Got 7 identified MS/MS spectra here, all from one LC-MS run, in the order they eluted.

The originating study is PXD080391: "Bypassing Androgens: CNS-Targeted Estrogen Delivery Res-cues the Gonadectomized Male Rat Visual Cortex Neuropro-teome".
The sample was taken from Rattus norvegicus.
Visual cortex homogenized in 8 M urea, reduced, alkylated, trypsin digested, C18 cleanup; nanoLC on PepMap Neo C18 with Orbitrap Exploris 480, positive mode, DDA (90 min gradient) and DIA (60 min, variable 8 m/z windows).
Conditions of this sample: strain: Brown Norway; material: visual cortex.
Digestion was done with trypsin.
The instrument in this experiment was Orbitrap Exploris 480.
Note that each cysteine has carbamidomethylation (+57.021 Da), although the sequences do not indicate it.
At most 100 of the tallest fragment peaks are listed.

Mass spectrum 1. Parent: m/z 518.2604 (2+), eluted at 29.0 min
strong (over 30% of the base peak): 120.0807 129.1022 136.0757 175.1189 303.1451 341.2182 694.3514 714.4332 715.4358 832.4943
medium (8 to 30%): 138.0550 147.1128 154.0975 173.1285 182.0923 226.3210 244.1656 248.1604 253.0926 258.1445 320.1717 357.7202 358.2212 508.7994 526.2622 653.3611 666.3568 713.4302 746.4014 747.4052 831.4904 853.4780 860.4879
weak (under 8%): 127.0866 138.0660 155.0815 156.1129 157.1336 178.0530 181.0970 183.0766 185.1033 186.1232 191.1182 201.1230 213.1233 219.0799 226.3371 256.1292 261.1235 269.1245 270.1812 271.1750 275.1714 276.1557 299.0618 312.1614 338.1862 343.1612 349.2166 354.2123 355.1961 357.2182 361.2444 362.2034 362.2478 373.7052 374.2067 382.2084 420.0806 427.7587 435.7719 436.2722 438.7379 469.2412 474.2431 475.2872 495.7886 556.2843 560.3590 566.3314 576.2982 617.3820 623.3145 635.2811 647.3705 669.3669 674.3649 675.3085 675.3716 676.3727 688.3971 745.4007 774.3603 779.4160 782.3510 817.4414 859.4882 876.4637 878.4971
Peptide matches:
1. AM[Oxidation]ENVLSGKA | good, 90%
Peak assignments: 258.1445 y3-NH3, 155.0815 b2-CH4SO, 362.2034 y4, 475.2872 y5, 817.4414 y8, 219.0799 b2, 201.1230 y2-NH3, 688.3971 y7, 275.1714 y3
Probable second peptide in the scan: YRPGTVALR (2+, m/z 516.80): 175.1189 y1, 320.1717 b2, 474.2431 b4, 674.3649 b6, 713.4302 y7, 745.4007 b7

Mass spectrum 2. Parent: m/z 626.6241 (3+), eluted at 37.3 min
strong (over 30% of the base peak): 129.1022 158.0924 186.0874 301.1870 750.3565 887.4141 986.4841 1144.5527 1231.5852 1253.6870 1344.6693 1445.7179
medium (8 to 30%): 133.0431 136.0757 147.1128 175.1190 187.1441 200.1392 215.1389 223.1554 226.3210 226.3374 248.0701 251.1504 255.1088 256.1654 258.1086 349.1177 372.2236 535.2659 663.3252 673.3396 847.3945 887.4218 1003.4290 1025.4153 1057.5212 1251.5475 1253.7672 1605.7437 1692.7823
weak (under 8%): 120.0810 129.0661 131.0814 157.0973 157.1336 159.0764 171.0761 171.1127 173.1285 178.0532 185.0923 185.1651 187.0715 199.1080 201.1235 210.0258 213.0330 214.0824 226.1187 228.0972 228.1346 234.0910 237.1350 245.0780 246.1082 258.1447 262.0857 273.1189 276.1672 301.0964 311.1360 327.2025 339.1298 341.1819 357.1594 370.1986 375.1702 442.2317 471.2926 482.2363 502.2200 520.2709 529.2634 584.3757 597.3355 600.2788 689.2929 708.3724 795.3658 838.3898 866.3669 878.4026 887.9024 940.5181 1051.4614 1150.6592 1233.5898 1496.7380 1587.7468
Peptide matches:
1. NASCTLSSAVHSQCVTR | firm, 99%
Peak assignments: 158.0924 a2, 1231.5852 y11, 887.4141 y7, 186.0874 b2, 750.3565 y6, 1144.5527 y10, 1344.6693 y12, 986.4841 y8, 1445.7179 y13, 175.1190 y1, 1057.5212 y9, 248.0701 int. SC, 1692.7823 y15, 663.3252 y5, 1605.7437 y14, 349.1177 int. SCT, 187.1441 int. TL-CO, 133.0431 imm. C(cam), 255.1088 b3-H2O, 535.2659 y4, 215.1389 int. TL, 273.1189 b3, 529.2634 y9(2+), 262.0857 int. CT, 201.1235 int. LS, 159.0764 int. AS, 276.1672 y2, 131.0814 int. AS-CO, 234.0910 int. CT-CO, 173.1285 int. LS-CO, 228.0972 int. SSA-H2O, 258.1447 int. SAV, 171.1127 int. AV, 246.1082 int. SSA, 357.1594 int. CTL-H2O, 237.1350 int. VH, 375.1702 int. CTL, 1587.7468 y14-H2O

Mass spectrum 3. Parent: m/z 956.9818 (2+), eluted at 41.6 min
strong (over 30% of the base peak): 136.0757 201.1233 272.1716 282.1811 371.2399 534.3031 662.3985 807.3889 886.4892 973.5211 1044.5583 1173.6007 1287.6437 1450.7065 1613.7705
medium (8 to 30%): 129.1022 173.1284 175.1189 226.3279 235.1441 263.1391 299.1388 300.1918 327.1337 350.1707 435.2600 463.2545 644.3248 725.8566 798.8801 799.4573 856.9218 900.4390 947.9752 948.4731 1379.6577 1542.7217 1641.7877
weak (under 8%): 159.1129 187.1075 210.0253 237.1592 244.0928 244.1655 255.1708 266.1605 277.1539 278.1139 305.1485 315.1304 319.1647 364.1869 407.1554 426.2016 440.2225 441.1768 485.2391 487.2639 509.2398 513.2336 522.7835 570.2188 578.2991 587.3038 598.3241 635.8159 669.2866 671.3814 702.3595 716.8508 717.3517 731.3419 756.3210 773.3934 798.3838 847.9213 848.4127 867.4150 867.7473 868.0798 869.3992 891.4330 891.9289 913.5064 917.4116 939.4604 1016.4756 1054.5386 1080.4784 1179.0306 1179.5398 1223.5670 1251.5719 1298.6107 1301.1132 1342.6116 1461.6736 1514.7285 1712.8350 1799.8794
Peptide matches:
1. ISVYYNEASSHKYVPR | firm, 99%
Peak assignments: 1287.6437 y11, 282.1811 b3-H2O, 272.1716 y2, 1450.7065 y12, 1044.5583 y9, 973.5211 y8, 1173.6007 y10, 534.3031 y4, 136.0757 imm. Y, 807.3889 y13(2+), 1613.7705 y13, 201.1233 b2, 662.3985 y5, 371.2399 y3, 886.4892 y7, 300.1918 b3, 725.8566 y12(2+), 799.4573 y6, 435.2600 a4, 856.9218 y14(2+), 175.1189 y1, 350.1707 int. SVY, 644.3248 y11(2+), 900.4390 y15(2+), 948.4731 parent-NH3(2+), 1379.6577 b12, 1641.7877 b14, 299.1388 int. YY-CO, 327.1337 int. YY, 463.2545 b4, 235.1441 int. VY-CO, 798.8801 y13-NH3(2+), 1542.7217 b13, 173.1284 a2, 947.9752 parent-H2O(2+), 263.1391 int. VY, 244.0928 int. NE, 441.1768 int. YYN, 187.1075 int. SV, 570.2188 int. YYNE, 278.1139 int. YN, 513.2336 int. SVYY, 891.9289 y15-NH3(2+), 407.1554 int. YNE, 869.3992 b7, 1712.8350 y14, 522.7835 y9(2+), 315.1304 int. NEA, 440.2225 int. SSHK, 635.8159 y11-NH3(2+), 848.4127 y14-NH3(2+), 798.3838 y13-H2O(2+), 587.3038 y10(2+), 159.1129 int. SV-CO, 578.2991 y10-H2O(2+), 1251.5719 b11, 1799.8794 y15, 426.2016 int. VYY, 847.9213 y14-H2O(2+), 1223.5670 a11, 266.1605 int. HK, 891.4330 y15-H2O(2+), 716.8508 y12-H2O(2+), 487.2639 y8(2+), 1514.7285 a13

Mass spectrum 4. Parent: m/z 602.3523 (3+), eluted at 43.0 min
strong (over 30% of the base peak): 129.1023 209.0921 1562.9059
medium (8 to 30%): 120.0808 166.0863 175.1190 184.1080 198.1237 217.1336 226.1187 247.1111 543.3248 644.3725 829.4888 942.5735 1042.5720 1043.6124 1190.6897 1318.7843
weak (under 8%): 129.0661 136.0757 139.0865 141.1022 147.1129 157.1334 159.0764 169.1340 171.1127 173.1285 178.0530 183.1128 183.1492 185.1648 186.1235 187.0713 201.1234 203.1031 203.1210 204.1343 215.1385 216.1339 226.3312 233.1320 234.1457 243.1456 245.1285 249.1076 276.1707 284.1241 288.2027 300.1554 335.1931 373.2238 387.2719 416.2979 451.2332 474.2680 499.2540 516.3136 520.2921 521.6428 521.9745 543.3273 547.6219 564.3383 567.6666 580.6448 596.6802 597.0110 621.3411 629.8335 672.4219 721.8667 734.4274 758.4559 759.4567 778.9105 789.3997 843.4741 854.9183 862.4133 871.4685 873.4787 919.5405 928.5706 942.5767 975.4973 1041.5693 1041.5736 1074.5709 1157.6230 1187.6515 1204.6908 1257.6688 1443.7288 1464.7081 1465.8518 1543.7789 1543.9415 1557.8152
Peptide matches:
1. NKPFKFTLGKQEVIR | firm, 99%
Peak assignments: 1562.9059 y13, 829.4888 y7, 1190.6897 y10, 1043.6124 y9, 226.1187 b2-NH3, 1318.7843 y11, 644.3725 y5, 175.1190 y1, 120.0808 imm. F, 942.5735 y8, 373.2238 int. KPF, 1465.8518 y12, 516.3136 y4, 734.4274 int. PFKFTL, 520.2921 int. PFKF, 243.1456 b2, 288.2027 y2, 387.2719 y3, 521.9745 y13(3+) 13C, 621.3411 int. PFKFT, 597.0110 parent-NH3(3+) 13C, 521.6428 y13(3+), 564.3383 y14(3+), 596.6802 parent-NH3(3+)
Probable second peptide in the scan: VM[Oxidation]LGETNPADSKPGTIR (3+, m/z 601.31): 247.1111 b2, 543.3248 y5, 758.4559 y7, 873.4787 y8, 1041.5693 y10

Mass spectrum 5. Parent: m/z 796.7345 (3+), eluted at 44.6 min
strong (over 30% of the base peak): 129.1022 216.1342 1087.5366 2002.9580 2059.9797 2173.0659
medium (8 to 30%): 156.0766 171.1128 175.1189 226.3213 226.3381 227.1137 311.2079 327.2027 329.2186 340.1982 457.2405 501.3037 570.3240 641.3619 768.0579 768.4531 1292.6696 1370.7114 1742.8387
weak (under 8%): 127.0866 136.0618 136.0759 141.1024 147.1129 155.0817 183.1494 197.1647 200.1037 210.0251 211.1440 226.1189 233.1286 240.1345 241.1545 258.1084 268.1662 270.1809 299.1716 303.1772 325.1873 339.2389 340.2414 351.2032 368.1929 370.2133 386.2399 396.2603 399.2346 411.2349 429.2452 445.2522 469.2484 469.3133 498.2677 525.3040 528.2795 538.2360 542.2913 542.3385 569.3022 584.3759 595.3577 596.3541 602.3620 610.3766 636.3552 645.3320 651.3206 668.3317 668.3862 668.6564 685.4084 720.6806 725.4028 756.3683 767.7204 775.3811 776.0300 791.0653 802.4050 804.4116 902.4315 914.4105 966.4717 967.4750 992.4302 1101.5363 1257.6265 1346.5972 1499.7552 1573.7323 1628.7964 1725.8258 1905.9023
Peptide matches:
1. SKLGPYNEELRAQQEAEAAQR | firm, 99%
Peak assignments: 2059.9797 y18, 2173.0659 y19, 2002.9580 y17, 216.1342 b2, 311.2079 b3-H2O, 175.1189 y1, 329.2186 b3, 1742.8387 y15, 1370.7114 y12, 768.0579 y20(3+) 13C, 1905.9023 y16, 1628.7964 y14, 396.2603 int. KLGP, 645.3320 y6, 445.2522 y4, 528.2795 int. EELR, 386.2399 b4, 767.7204 y20(3+), 136.0759 imm. Y, 902.4315 y8, 268.1662 int. LGP, 1101.5363 y10, 1499.7552 y13, 399.2346 int. ELR, 303.1772 y2, 791.0653 parent-NH3(3+), 756.3683 y7-H2O, 1257.6265 y11

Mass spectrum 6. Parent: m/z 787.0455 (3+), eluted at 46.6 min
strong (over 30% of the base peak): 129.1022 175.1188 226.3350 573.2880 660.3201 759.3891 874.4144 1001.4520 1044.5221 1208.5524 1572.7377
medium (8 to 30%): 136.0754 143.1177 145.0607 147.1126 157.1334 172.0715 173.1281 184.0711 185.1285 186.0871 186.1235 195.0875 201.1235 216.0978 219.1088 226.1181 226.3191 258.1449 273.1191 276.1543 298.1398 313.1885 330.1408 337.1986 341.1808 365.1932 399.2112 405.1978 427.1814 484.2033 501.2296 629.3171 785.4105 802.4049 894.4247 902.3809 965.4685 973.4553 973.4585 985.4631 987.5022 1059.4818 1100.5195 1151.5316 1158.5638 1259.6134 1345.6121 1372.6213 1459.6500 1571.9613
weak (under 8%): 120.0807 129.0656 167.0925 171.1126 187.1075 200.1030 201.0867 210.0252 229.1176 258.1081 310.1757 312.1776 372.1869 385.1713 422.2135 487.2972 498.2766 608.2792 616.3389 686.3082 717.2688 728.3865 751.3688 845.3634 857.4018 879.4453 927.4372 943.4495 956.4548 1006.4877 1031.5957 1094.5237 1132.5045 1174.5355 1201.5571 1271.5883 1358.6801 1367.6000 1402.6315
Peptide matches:
1. GSGQEEEKGVVTNGLDVSPAEEK | firm, 99%
Peak assignments: 874.4144 y8, 573.2880 y5, 660.3201 y6, 129.1022 y1-H2O, 1001.4520 b10, 759.3891 y7, 1044.5221 y10, 1100.5195 b11, 216.0978 int. TN, 1158.5638 y11, 987.5022 y9, 902.3809 b9, 1259.6134 y12, 273.1191 int. SGQ, 147.1126 y1, 258.1449 y2-H2O, 973.4585 a10, 427.1814 int. PAEE, 186.0871 int. GQ, 1372.6213 b14, 201.1235 int. VT, 298.1398 int. PAE, 173.1281 int. VT-CO, 145.0607 b2, 276.1543 y2, 186.1235 int. KG, 330.1408 b4, 172.0715 int. NG, 184.0711 b3-H2O, 143.1177 int. GL-CO, 405.1978 y3, 501.2296 b10(2+), 187.1075 int. VS, 1358.6801 y13, 1006.4877 y19-H2O(2+), 385.1713 int. SPAE, 171.1126 int. GL, 201.0867 int. AE, 717.2688 b7, 372.1869 int. VTNG, 258.1081 int. QE, 845.3634 b8, 229.1176 int. LD

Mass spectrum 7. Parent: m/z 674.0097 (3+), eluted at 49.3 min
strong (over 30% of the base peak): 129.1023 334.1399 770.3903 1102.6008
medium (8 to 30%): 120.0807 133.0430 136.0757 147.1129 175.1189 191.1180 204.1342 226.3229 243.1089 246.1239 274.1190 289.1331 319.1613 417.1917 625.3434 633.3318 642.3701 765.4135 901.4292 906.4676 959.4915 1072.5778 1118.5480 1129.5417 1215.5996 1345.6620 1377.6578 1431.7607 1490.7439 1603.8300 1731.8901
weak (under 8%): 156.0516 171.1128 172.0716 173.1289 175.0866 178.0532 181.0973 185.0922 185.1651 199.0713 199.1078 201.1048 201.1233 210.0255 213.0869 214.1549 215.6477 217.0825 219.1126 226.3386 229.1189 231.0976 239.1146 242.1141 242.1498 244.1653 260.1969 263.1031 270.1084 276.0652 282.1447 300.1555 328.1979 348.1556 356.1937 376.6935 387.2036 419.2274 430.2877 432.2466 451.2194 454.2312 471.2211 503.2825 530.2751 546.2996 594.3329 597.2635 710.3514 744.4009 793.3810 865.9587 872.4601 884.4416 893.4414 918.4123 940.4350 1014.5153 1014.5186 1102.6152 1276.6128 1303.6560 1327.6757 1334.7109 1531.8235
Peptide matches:
1. CKQLICDPSYIPDRVR | firm, 99%
Peak assignments: 1102.6008 y9, 1731.8901 y14, 175.1189 y1, 1603.8300 y13, 1490.7439 y12, 136.0757 imm. Y, 1377.6578 y11, 289.1331 b2, 417.1917 b3, 133.0430 a1, 625.3434 b5-H2O, 642.3701 y5, 430.2877 y3, 503.2825 y8(2+), 215.6477 y3(2+), 387.2036 int. LIC, 530.2751 b4, 348.1556 int. PSY, 918.4123 b7
Probable second peptide in the scan: AFDLMHSGNSIR (2+, m/z 674.33): 219.1126 b2, 334.1399 b3, 546.2996 y5, 633.3318 y6, 770.3903 y7, 901.4292 y8, 1014.5153 y9, 1129.5417 y10, 1276.6128 y11